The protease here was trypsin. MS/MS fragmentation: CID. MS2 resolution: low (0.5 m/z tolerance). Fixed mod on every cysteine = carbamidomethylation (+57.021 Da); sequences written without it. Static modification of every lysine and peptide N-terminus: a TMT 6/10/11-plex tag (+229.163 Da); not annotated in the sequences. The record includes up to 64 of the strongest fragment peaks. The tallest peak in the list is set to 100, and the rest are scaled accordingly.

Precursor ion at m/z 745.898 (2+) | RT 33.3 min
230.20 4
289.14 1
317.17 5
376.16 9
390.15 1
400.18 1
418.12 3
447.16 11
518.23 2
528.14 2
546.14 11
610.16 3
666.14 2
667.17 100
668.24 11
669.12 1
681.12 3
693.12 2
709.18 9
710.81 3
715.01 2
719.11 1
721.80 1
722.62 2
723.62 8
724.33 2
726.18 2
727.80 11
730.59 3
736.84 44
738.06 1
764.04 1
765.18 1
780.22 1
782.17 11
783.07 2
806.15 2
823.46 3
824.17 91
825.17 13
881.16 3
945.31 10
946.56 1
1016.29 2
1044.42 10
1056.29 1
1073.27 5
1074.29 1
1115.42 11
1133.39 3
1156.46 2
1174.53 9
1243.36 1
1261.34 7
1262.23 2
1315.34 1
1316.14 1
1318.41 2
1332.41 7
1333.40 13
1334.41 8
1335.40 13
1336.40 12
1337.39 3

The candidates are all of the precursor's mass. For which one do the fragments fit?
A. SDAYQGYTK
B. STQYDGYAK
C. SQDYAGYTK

The peptide is STQYDGYAK (B).

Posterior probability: 99%
What each peak is: b1 = 317.17, y1 = 376.16, b2 = 418.12, y2 = 447.16, b3 = 546.14, y3 = 610.16, y4 = 667.17, y4 M+1 = 668.24, a4 = 681.12, b4 = 709.18, prec-H2O²⁺ = 736.84, y5 = 782.17, y5 M+1 = 783.07, b5 = 824.17, b5 M+1 = 825.17, b6 = 881.16, y6 = 945.31, a7 = 1016.29, b7 = 1044.42, y7 = 1073.27, y7 M+1 = 1074.29, b8 = 1115.42, y8 = 1174.53